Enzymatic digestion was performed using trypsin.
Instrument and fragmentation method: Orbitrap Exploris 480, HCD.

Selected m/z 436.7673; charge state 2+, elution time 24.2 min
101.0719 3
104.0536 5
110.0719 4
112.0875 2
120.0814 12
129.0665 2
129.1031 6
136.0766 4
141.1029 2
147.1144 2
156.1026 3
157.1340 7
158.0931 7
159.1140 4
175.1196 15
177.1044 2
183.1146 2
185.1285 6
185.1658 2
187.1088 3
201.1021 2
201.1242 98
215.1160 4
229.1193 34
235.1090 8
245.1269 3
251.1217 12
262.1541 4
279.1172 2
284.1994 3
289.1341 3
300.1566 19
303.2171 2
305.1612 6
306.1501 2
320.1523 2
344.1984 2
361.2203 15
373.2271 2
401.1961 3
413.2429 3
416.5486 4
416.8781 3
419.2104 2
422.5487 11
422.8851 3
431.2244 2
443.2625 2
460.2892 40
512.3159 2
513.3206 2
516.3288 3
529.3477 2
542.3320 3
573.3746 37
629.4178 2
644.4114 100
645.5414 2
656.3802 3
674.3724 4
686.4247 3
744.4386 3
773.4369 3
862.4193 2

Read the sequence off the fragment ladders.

The precursor ion at m/z 436.7673 carries charge 2+, so its neutral mass is 871.520 Da.

y ladder, starting at 19.018 for water plus a proton, read from the C-terminus:
y1 175.1196: +156.1018 = R
y2 262.1541: +87.0345 = S
y3 361.2203: +99.0662 = V
y4 460.2892: +99.0689 = V
y5 573.3746: +113.0854 = L/I
y6 644.4114: +71.0368 = A
From the final y ion to the whole peptide (MH+): 228.12 = tentatively D + L/I, or E + V, order unknown

The b ions, taken from the N-terminus, build up from a proton (1.007):
b2 229.1193: +228.1120 = tentatively D + L/I, or E + V, or M + P, order unknown
b3 300.1566: +71.0373 = A
b4 413.2429: +113.0863 = L/I

Result: [228.1120]ALVVSR, incomplete where a mass is shown. I and L are not distinguished.

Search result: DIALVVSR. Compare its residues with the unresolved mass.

DI weighs 228.111, for the gap of 228.1120.
The whole peptide comes to 871.513 Da, against 871.520 measured.

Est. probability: 0.99
Fragment annotation:
  112.0875 immonium R-NH3
  157.1340 internal IA-CO
  158.0931 y1-NH3
  159.1140 internal VS-CO
  175.1196 y1
  185.1285 internal IA
  187.1088 internal VS
  201.1242 a2
  229.1193 b2
  245.1269 y2-NH3
  262.1541 y2
  284.1994 internal ALV
  300.1566 b3
  344.1984 y3-NH3
  361.2203 y3
  413.2429 b4
  443.2625 y4-NH3
  460.2892 y4
  573.3746 y5
  644.4114 y6